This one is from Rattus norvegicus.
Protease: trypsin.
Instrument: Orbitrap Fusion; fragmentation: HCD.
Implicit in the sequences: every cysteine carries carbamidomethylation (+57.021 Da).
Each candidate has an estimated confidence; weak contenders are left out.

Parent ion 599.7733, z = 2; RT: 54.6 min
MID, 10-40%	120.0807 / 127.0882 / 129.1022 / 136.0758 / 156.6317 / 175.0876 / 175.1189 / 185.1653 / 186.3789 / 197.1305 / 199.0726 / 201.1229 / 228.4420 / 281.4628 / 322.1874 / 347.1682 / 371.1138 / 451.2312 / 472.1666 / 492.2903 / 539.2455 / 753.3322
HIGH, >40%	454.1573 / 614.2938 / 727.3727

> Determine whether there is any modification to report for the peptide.
Yes. The peptide carries the following: cyclisation to pyroglutamate on the N-terminus.

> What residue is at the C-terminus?
R = arginine.

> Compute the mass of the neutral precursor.
1197.532 Da; that is (m/z − 1.00728) times 2.

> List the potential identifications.
- (pyro)-QSDGTLYEFR, probability 99%

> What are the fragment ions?
175.12 = y1, 322.19 = y2, 451.23 = y3, 614.29 = y4, 727.37 = y5, 199.07 = b2, 371.11 = b4, 472.17 = b5, 454.16 = b5-H2O, 120.08 = F immonium, 136.08 = Y immonium

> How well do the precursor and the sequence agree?
Theoretical m/z 599.7724; mass error +1.5 ppm.

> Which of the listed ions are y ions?
y1, y2, y3, y4 and y5.

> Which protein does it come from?
Nipsnap homolog 3A (C. elegans) (Nipsnap3b, A0A8I6G695), residues 60 to 69 (shared; other genes: 1).